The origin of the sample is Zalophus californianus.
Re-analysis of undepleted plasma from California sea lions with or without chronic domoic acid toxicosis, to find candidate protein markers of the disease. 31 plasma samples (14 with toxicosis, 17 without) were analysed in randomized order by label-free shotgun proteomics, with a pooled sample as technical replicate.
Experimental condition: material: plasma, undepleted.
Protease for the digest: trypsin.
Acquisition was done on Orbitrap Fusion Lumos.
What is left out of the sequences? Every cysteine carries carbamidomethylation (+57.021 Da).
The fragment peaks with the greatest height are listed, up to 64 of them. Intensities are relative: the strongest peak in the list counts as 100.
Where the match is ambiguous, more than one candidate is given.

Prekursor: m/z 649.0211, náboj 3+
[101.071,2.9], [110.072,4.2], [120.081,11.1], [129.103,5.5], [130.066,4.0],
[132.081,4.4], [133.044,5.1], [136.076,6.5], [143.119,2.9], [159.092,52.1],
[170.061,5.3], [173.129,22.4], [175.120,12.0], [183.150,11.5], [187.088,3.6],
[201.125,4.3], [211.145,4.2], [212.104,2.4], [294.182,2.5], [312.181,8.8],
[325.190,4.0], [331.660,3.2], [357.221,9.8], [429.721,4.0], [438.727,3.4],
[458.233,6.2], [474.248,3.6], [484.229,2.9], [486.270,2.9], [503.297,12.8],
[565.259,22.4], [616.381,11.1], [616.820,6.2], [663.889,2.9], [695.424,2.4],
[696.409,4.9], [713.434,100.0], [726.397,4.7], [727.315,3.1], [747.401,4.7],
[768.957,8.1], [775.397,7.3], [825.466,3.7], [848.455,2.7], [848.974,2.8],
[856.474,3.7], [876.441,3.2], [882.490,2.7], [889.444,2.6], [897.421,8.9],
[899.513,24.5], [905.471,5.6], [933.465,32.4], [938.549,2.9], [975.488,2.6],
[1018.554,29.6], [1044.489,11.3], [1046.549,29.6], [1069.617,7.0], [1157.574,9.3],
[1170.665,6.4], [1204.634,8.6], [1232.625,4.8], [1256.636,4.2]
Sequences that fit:
1. RFTCPLTGLWPINTLR (confident)
PTMs: only the fixed ones; Chemical formula: C89H141N25O22S; Calculated mass: 1944.0404 Da; Cleavages seen: 10 of 15; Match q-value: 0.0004; Protein: Beta-2-glycoprotein 1 (APOH, A0A6J2FP10); Residues: 63-78; Taxon: Zalophus californianus; Precursor neutral mass: 1944.041 Da
Peak identities:
  120.08 Imm-F
  133.04 Imm-C(cam)
  159.09 Imm-W
  175.12 y1
  183.15 int(PL-CO)
  211.15 int(PL)
  325.19 int(PIN)
  331.66 b5²⁺
  357.22 y6²⁺
  429.72 b7-H2O²⁺
  438.73 b7²⁺
  458.23 b8-H2O²⁺
  486.27 y4-NH3
  503.30 y4
  565.26 b4
  616.38 y5
  616.82 b10²⁺
  695.42 y6-H2O
  696.41 y6-NH3
  713.43 y6
  747.40 a6
  775.40 b6
  848.46 a7
  876.44 b7
  882.49 y7-NH3
  899.51 y7
  905.47 a8
  933.47 b8
  1018.55 a9
  1046.55 b9
  1069.62 y9
  1170.67 y10
  1204.63 a10
  1232.63 b10
Probable co-eluting peptide: TVDGTAFVIFGIQDGDHR/3 at m/z 649.99, with b2 201.13, y2 312.18, y4 484.23, y6 727.32, y8 897.42, y9 1044.49, y10 1157.57